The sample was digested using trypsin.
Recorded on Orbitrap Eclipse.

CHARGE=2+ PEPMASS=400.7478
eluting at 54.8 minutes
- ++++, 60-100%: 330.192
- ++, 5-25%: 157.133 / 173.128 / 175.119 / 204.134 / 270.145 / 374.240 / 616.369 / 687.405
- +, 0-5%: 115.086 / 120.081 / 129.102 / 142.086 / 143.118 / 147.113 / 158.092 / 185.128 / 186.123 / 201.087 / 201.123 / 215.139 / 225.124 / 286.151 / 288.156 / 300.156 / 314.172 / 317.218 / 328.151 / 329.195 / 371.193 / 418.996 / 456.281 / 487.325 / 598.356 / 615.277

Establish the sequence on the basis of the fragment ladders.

The 2+ precursor at m/z 400.7478 corresponds to a neutral mass of 799.481 Da.

y series, C-terminal end first, starting from the mass of water plus a proton (19.018):
y1 147.113: +128.095 = K
y2 204.134: +57.021 = G
y3 317.218: +113.084 = L/I
y4 374.240: +57.022 = G
y5 487.325: +113.085 = L/I
y6 616.369: +129.044 = E
y7 687.405: +71.036 = A
Gap between the last y ion and the whole peptide (MH+): 113.08 = L/I

We read the b series from the N-terminus, starting from a proton (1.007):
b2 185.128: +184.121 = a gap that could be A + L/I
b3 314.172: +129.044 = E

Match = IAELGIGK, mass (calc.) = 799.480 Da. Note that the steps do not separate L from I.

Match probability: 99%
Peak annotations: 129.10 is y1-H2O, 147.11 is y1, 157.13 is a2, 185.13 is b2, 186.12 is y2-H2O, 204.13 is y2, 300.16 is internal ELG, 314.17 is b3, 317.22 is y3, 371.19 is internal AELG, 374.24 is y4, 487.33 is y5, 598.36 is y6-H2O, 616.37 is y6, 687.41 is y7